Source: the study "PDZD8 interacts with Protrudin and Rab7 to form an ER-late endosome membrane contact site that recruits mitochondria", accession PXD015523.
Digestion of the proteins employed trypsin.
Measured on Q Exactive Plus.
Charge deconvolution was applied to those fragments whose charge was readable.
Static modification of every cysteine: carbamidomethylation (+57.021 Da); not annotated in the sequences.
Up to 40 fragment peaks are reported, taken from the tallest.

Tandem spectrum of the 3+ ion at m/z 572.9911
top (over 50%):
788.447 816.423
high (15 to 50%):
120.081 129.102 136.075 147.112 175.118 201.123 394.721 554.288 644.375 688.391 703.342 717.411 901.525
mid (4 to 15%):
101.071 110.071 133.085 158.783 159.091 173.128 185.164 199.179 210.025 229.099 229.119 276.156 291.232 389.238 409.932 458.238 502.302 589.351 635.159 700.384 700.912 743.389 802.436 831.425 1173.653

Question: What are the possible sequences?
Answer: LSMKDQLIAQSLLEK (near certain)

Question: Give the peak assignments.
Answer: Imm-Q (101.071); y1-H2O (129.102); y1 (147.112); a2 (173.128); b2 (201.123); y2 (276.156); y3 (389.238); y5 (589.351); y6-NH3 (700.384); b6 (703.342); y6 (717.411); y7 (788.447); y14++ (802.436); b7 (816.423); y8 (901.525)

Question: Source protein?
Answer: Rho guanine nucleotide exchange factor 18 (ARHGEF18, Q6ZSZ5), residues 820 to 834.

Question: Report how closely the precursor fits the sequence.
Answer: By calculation the m/z is 572.9903, which means an error of +1.3 ppm.

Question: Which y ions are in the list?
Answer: y1, y2, y3, y5, y6, y7, y8 and y14.

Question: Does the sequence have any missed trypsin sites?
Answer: Total missed: 1 (after K4).